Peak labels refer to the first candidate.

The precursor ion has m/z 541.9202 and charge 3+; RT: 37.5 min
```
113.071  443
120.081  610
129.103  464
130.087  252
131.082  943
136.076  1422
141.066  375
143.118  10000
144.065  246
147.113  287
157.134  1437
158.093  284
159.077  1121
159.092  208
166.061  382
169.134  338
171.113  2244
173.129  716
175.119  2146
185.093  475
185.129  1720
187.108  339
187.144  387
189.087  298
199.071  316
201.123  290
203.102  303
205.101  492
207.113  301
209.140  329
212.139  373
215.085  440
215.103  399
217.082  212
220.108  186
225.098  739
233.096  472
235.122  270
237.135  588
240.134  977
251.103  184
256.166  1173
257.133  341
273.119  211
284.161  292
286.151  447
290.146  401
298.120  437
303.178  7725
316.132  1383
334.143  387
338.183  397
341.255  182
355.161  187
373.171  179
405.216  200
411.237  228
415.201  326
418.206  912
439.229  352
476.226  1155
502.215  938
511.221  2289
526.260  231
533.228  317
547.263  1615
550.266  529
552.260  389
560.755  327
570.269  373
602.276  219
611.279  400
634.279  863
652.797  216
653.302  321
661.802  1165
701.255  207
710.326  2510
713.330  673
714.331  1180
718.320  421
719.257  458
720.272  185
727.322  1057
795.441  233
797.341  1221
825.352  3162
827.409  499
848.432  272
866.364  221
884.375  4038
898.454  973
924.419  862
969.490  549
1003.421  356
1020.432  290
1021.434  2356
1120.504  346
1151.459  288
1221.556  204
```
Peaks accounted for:
175.119 → y(1)
303.178 → y(2)
418.206 → y(3)
533.228 → y(4)
634.279 → y(5)
797.341 → y(6)
884.375 → y(7)
1021.434 → y(8)
511.221 → y(8)++
1120.504 → y(9)
560.755 → y(9)++
1221.556 → y(10)
611.279 → y(10)++
661.802 → y(11)++
727.322 → y(12)++
171.113 → b(2)
827.409 → b(8)
158.093 → y(1)-NH3
286.151 → y(2)-NH3
866.364 → y(7)-H2O
1003.421 → y(8)-H2O
502.215 → y(8)-H2O++
602.276 → y(10)-H2O++
652.797 → y(11)-H2O++
718.320 → y(12)-H2O++
143.118 → a(2)
173.129 → internal-TV-CO
185.093 → internal-TT-H2O
189.087 → internal-TN[Deamidated]-CO
199.071 → internal-TN[Deamidated]-H2O
201.123 → internal-TV
203.102 → internal-TT
205.101 → internal-MT-CO
209.140 → internal-VH-CO
215.085 → internal-MT-H2O
217.082 → internal-TN[Deamidated]
225.098 → internal-HS
233.096 → internal-MT
237.135 → internal-VH
251.103 → internal-SY
316.132 → internal-MTT-H2O
334.143 → internal-MTT
338.183 → internal-TVH
439.229 → internal-TTVH
136.076 → immonium Y
653.302 → y(11)-H2O++ iso1
Sequence: GLMTTVHSYTN[Deamidated]DQR (very high)
Modifications: deamidation on N11 | Chemical formula: C67H106N20O25S | Cleavages seen: 12 of 13 | Organism: Myxococcus xanthus | Order taken from the database: G1-L2

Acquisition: The specimen is from Myxococcus xanthus DK 1622. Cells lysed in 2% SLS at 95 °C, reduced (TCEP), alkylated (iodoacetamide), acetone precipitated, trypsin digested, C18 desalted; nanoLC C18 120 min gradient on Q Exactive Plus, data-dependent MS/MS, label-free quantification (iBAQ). Recorded for this sample: strain: DK1622 derivative. Proteolysis: trypsin.